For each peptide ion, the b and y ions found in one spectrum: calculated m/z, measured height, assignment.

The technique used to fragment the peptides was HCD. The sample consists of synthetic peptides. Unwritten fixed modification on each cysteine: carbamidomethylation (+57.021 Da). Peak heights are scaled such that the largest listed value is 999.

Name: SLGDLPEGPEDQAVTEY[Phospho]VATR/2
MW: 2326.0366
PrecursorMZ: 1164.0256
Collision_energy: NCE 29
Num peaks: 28
175.119 40 y1
201.123 80 b2
258.145 20 b3
276.167 50 y2
347.204 100 y3
373.172 230 b4
446.272 60 y4
486.256 120 b5
689.302 90 y5
712.351 40 b7
769.373 30 b8
779.843 30 y13^2
808.354 70 y14^2
818.344 70 y6
919.392 360 y7
921.401 999 y16^2
977.943 120 y17^2
1018.461 140 y8
1089.498 140 y9
1110.495 20 b11
1217.556 50 y10
1309.591 10 b13
1332.583 60 y11
1408.659 20 b14
1558.678 70 y13
1615.700 100 y14
1744.743 20 y15
1841.795 50 y16

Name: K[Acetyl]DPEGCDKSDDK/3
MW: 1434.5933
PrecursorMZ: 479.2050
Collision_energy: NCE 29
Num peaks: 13
147.113 100 y1
262.140 230 y2
286.140 290 b2
462.690 50 y8^2
464.199 50 y4
527.211 30 y9^2
575.738 999 y10^2
587.738 40 b10^2
592.294 40 y5
633.251 120 y11^2
707.321 30 y6
924.373 160 y8
1053.415 60 y9

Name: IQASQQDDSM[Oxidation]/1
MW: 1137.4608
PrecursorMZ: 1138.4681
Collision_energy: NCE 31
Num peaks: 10
166.053 559 y1
242.150 999 b2
253.085 410 y2
313.187 709 b3
400.219 360 b4
483.139 340 y4
528.278 290 b5
611.198 719 y5
656.336 340 b6
886.390 360 b8

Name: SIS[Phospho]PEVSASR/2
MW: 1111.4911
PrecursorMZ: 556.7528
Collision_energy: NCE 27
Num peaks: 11
175.119 90 y1
201.123 300 b2
262.151 60 y2
333.188 60 y3
368.122 340 b3
373.196 380 y7^2
420.220 460 y4
519.289 440 y5
648.331 200 y6
745.384 999 y7
912.382 420 y8

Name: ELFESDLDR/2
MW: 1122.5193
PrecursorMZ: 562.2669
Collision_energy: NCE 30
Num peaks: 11
175.119 160 y1
243.134 270 b2
290.146 80 y2
390.202 30 b3
403.230 210 y3
441.204 70 y7^2
518.257 190 y4
605.289 999 y5
734.332 719 y6
881.400 839 y7
994.484 10 y8

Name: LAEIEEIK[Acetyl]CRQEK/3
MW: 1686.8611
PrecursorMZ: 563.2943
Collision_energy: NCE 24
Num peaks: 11
147.113 10 y1
185.128 170 b2
314.171 60 b3
445.729 20 y6^2
502.271 20 y7^2
566.793 60 y8^2
631.314 250 y9^2
687.856 300 y10^2
752.377 999 y11^2
787.896 549 y12^2
890.451 10 y6